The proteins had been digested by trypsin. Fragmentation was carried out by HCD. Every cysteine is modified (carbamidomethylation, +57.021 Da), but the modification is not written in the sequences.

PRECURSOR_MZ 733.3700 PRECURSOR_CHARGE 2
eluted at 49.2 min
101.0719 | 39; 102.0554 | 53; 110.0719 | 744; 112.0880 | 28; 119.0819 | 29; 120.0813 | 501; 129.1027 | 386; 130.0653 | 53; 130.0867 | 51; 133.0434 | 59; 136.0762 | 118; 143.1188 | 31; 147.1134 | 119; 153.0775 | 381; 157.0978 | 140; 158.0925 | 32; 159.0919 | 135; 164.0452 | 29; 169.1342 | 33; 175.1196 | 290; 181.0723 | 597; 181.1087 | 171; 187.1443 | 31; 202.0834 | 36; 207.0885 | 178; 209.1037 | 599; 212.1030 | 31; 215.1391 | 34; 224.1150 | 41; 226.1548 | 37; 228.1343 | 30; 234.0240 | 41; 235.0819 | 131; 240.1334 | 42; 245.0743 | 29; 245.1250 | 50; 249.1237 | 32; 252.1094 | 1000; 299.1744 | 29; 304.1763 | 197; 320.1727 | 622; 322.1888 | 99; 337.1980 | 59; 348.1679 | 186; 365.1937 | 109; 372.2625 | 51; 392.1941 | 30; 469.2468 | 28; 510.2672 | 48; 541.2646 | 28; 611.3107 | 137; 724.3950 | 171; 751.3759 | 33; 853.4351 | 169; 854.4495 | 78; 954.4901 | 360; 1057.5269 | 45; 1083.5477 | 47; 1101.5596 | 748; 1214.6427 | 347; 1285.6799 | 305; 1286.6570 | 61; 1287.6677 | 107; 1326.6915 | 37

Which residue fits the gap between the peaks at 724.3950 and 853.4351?
A difference of 129.0401 is observed; it matches glutamate (E), residue mass 129.0426.

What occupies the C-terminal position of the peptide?
Arginine, written R.

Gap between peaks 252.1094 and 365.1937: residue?
A difference of 113.0843 is observed; it matches leucine or isoleucine (L/I), residue mass 113.0841.

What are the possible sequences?
[Carbamyl]-HAIFTEITTFSR
Confidence in the match: 90%
Next best: none

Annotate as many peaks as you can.
102.0554 -> immonium E, 110.0719 -> immonium H, 112.0880 -> immonium R-NH3, 120.0813 -> immonium F, 153.0775 -> a1, 158.0925 -> y1-NH3, 175.1196 -> y1, 181.0723 -> b1, 187.1443 -> internal IT-CO, 215.1391 -> internal IT, 224.1150 -> a2, 245.1250 -> y2-NH3, 249.1237 -> internal FT, 252.1094 -> b2, 337.1980 -> a3, 365.1937 -> b3, 392.1941 -> y3-NH3, 510.2672 -> y4, 611.3107 -> y5, 724.3950 -> y6, 853.4351 -> y7, 954.4901 -> y8, 1057.5269 -> b9, 1083.5477 -> y9-H2O, 1101.5596 -> y9, 1214.6427 -> y10, 1285.6799 -> y11

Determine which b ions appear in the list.
b1, b2, b3 and b9.

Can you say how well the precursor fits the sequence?
A theoretical m/z of 733.3753 puts the error at -7.3 ppm.

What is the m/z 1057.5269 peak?
m/z 1057.5269 represents b9, namely the first 9 residues (HAIFTEITT), charge 1+.

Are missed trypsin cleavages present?
It has none.